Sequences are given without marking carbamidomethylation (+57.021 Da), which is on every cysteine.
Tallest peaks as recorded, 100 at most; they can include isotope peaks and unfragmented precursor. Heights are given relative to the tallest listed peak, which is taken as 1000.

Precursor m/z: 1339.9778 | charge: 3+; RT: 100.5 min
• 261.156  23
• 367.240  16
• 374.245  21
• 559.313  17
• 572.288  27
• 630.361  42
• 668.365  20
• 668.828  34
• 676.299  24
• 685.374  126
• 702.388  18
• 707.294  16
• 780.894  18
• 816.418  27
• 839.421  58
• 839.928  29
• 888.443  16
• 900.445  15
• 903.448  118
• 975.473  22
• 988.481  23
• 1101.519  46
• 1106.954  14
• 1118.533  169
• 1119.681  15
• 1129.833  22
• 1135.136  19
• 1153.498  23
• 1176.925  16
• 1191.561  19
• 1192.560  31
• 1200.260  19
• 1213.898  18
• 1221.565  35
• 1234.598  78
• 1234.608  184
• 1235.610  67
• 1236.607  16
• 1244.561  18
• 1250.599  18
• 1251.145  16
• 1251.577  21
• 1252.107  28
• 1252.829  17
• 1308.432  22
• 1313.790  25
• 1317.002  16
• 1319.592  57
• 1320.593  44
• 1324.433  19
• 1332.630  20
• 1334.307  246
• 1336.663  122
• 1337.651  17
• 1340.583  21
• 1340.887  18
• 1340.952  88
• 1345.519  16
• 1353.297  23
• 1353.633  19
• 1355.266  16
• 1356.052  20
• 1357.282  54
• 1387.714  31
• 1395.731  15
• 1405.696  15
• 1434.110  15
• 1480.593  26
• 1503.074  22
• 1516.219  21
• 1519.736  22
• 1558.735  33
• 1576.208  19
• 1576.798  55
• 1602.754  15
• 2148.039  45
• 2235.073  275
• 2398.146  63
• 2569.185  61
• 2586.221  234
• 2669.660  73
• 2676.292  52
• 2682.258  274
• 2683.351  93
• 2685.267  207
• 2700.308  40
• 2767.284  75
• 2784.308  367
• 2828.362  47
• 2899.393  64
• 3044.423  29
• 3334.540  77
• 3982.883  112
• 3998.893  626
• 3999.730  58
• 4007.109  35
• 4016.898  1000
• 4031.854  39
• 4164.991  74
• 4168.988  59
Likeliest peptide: ELDTLISDTMAELSTYSDNLQTQLTPYASDAAGQLNK 99%
Modified residues: none
Error: +1.7 ppm
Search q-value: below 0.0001
Measured neutral mass: 4016.912 Da
Order taken from the database: E1-L5, S7-T9, D18-Q21, Q23-T25, P26-Y27, D30-A31, G33-Q34, N36-K37
Assigned peaks:
  261.156 y2
  374.245 y3
  559.313 y5
  572.288 b5
  630.361 y6
  685.374 b6
  816.418 y8
  839.421 y16++
  839.928 y16++ isotope
  903.448 y9
  988.481 b9
  1101.519 b10-H2O
  1234.608 y12
  1235.610 y12 isotope
  1236.607 y12 2nd isotope
  1319.592 b12
  1320.593 b12 isotope
  1334.307 precursor-NH3+++
  1405.696 y26-H2O++
  1519.736 b14
  1576.798 y15
  1602.754 b15-H2O
  2148.039 y20
  2235.073 y21
  2398.146 y22
  2569.185 y24-NH3
  2586.221 y24
  2682.258 y25-NH3
  2767.284 b25-NH3
  2784.308 b25
  2828.362 y26
  2899.393 y27
  3044.423 b27

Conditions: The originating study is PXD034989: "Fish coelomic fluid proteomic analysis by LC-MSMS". Protein digestion was performed with trypsin. MS used: timsTOF Pro.